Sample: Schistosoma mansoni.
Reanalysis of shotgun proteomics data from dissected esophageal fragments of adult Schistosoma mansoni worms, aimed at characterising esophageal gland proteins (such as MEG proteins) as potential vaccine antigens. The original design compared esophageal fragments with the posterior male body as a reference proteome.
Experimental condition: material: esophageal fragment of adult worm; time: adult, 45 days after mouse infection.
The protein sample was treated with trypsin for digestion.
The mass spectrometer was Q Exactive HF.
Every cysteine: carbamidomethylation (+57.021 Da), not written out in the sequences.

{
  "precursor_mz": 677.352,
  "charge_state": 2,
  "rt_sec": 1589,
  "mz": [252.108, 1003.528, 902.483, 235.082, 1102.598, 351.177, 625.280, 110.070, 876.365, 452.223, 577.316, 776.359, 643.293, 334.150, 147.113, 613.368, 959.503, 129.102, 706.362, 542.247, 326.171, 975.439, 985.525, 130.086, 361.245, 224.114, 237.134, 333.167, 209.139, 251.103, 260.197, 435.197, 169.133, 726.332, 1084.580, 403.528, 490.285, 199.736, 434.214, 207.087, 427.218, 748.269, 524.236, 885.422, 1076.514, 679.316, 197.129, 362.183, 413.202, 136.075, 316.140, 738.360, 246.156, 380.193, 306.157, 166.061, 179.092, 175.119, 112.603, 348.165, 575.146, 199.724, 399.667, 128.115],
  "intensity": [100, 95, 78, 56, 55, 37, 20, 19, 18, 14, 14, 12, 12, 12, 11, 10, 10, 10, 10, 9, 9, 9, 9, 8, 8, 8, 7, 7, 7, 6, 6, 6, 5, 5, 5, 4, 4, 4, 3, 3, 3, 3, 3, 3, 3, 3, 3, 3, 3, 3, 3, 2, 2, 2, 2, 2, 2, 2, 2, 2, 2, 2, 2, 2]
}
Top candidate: NHVTPVESETIK (prob. 99%)
Monoisotopic mass: 1352.6936 Da; Cleavages seen: 9 of 11; From protein: TGc domain-containing protein (A0A5K4F232); Position in protein: 60-71; Taxon: Schistosoma mansoni; Precursor neutral mass: 1352.689 Da; Order not fixed by the main ion series: N1-H2, P5-V6
Fragment assignments:
mz,ion
110.070,H immonium
129.102,y1-H2O
130.086,y1-NH3
147.113,y1
169.133,internal-PV-CO
197.129,internal-PV
209.139,internal-HV-CO
224.114,a2
235.082,b2-NH3
237.134,internal-HV
252.108,b2
260.197,y2
326.171,internal-PVE
333.167,b3-H2O
334.150,b3-NH3
351.177,b3
361.245,y3
380.193,b7-H2O²⁺
413.202,internal-PVES
427.218,internal-TPVE
434.214,b4-H2O
435.197,b4-NH3
452.223,b4
490.285,y4
542.247,internal-PVESE
577.316,y5
643.293,internal-PVESET
706.362,y6
902.483,y8
985.525,y9-H2O
1003.528,y9
1084.580,y10-H2O
1102.598,y10